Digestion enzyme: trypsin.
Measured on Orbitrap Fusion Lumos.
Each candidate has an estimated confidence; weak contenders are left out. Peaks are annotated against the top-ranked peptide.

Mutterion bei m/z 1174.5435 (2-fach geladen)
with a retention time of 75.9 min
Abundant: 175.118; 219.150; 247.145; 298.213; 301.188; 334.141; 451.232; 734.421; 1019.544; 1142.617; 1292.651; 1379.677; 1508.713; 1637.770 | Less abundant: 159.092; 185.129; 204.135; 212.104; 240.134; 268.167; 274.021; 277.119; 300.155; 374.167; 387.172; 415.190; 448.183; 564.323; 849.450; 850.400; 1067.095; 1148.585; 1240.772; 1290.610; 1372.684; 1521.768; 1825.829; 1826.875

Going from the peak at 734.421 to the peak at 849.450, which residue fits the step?
For a gap of 115.029, the match is aspartate (D), with residue mass 115.027.

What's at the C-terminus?
Arginine (R)

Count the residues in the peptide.
It contains 21 residues.

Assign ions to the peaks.
- 175.118: y1
- 219.150: a2
- 247.145: b2
- 277.119: internal FE
- 300.155: internal EGL
- 334.141: internal FEG
- 734.421: y6
- 849.450: y7
- 1019.544: y9
- 1148.585: y10
- 1292.651: y12
- 1379.677: y13
- 1508.713: y14
- 1637.770: y15
- 1825.829: y17

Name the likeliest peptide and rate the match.
FVFEGMEESGSEGLDDLIFAR [99%]

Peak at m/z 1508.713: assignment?
m/z 1508.713 is identified as y14, representing the last 14 residues (ESGSEGLDDLIFAR), charge 1+.

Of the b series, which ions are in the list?
b2.

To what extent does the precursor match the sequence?
A theoretical m/z of 1174.5412 puts the error at +2.0 ppm.

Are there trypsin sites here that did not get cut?
Zero missed sites.